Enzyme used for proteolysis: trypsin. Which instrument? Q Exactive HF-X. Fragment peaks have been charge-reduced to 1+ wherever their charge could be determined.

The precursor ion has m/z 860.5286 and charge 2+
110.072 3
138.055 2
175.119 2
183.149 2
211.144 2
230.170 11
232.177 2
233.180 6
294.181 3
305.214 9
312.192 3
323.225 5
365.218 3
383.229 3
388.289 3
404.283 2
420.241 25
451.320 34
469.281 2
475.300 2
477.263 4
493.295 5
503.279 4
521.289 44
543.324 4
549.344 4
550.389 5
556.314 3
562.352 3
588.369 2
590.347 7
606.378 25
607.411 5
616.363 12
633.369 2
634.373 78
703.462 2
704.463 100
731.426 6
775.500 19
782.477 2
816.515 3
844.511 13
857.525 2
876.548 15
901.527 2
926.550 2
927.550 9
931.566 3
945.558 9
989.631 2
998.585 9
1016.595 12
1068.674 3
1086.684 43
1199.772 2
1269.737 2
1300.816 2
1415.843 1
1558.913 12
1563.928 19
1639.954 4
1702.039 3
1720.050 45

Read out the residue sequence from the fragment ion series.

The precursor at m/z 860.5286, charge 2+, has a neutral mass of 1719.043 Da.

y series, read from the C-terminus, beginning at water plus a proton (19.018):
y1 451.320: +432.302 = K(+304.21)
y2 550.389: +99.069 = V
y3 607.411: +57.022 = G
y4 704.463: +97.052 = P
y5 775.500: +71.037 = A
y6 876.548: +101.048 = T
y7 989.631: +113.083 = L/I
y8 1086.684: +97.053 = P
y9 1199.772: +113.088 = L/I
y10 1300.816: +101.044 = T
Gap from the last y ion to MH+: 419.23 = D with the terminal +304.21

b series, N-terminal end first, starting from the mass of a proton (1.007):
b1 420.241: +419.234 = D with the terminal +304.21
b2 521.289: +101.048 = T
b3 634.373: +113.084 = L/I
b4 731.426: +97.053 = P
b5 844.511: +113.085 = L/I
b6 945.558: +101.047 = T
b7 1016.595: +71.037 = A
b(n) 1269.737: +253.142 = a mass that would fit P + R
Remainder from the last b ion to MH+ minus water: 432.30 = K(+304.21)

Match = [TMTpro]-DTIPITAPGVK[TMTpro], mass (calc.) = 1719.043 Da. These steps cannot tell L from I.

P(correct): 0.99
Peak identities: 183.15: internal-IP-CO | 211.14: internal-IP | 294.18: internal-TIP-H2O | 305.21: intact tag | 312.19: internal-TIP | 383.23: internal-PITA | 420.24: b1 | 451.32: y1 | 493.30: a2 | 503.28: b2-H2O | 521.29: b2 | 550.39: y2 | 606.38: a3 | 607.41: y3 | 616.36: b3-H2O | 634.37: b3 | 704.46: y4 | 731.43: b4 | 775.50: y5 | 816.52: a5 | 844.51: b5 | 876.55: y6 | 927.55: b6-H2O | 945.56: b6 | 989.63: y7 | 998.59: b7-H2O | 1016.60: b7 | 1068.67: y8-H2O | 1086.68: y8 | 1199.77: y9 | 1269.74: b10 | 1300.82: y10 | 1720.05: prec